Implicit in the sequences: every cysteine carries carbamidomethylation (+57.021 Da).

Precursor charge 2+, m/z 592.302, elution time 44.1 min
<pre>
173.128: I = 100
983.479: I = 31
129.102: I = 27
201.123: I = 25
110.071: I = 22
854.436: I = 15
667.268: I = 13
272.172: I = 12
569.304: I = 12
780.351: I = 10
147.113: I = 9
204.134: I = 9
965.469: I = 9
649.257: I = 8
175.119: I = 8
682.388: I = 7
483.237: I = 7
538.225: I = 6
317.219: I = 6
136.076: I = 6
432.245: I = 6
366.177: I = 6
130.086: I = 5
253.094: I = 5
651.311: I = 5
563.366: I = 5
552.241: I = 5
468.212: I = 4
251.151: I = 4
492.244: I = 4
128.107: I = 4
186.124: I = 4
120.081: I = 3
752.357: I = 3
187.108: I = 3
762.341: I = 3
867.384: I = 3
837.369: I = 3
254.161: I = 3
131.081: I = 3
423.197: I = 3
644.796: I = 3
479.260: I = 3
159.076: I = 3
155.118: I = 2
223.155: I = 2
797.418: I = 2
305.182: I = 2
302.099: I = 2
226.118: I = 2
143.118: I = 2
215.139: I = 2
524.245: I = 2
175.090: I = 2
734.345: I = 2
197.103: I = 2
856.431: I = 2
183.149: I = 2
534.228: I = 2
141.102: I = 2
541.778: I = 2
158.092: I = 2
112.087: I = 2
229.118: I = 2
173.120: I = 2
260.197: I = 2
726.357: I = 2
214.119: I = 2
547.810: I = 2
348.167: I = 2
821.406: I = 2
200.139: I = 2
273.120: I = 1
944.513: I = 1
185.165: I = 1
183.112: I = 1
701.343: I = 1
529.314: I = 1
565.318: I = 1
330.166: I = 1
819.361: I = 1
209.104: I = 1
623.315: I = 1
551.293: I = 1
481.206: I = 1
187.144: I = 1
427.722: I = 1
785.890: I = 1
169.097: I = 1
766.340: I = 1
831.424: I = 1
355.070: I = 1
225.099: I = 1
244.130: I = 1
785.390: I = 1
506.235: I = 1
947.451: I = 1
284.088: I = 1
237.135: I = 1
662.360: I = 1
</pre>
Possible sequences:
1. TVEGDLHDIGK	medium, 70%
2. TVEGDIHDIGK	very low, 30%
These differ only by I and L, which have the same mass.
Fragment ions (first sequence): {"110.071": "Imm-H", "129.102": "y1-H2O", "130.086": "y1-NH3", "147.113": "y1", "173.128": "a2", "183.112": "b2-H2O", "186.124": "y2-H2O", "187.108": "y2-NH3", "201.123": "b2", "204.134": "y2", "223.155": "int. LH-CO", "225.099": "int. HD-CO", "229.118": "int. VE", "251.151": "int. LH", "253.094": "int. HD", "284.088": "int. EGD-H2O", "302.099": "int. EGD", "317.219": "y3", "330.166": "b3", "366.177": "int. DLH", "423.197": "int. GDLH", "427.722": "y8++", "432.245": "y4", "479.260": "int. LHDI", "481.206": "int. DLHD", "483.237": "y9-H2O++", "492.244": "y9++", "541.778": "y10++", "551.293": "y5-H2O", "569.304": "y5", "682.388": "y6", "734.345": "b7-H2O", "752.357": "b7", "797.418": "y7", "854.436": "y8", "867.384": "b8", "965.469": "y9-H2O", "983.479": "y9"}

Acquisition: Protease for the digest: trypsin. Fragmentation: HCD; instrument: Orbitrap Exploris 480.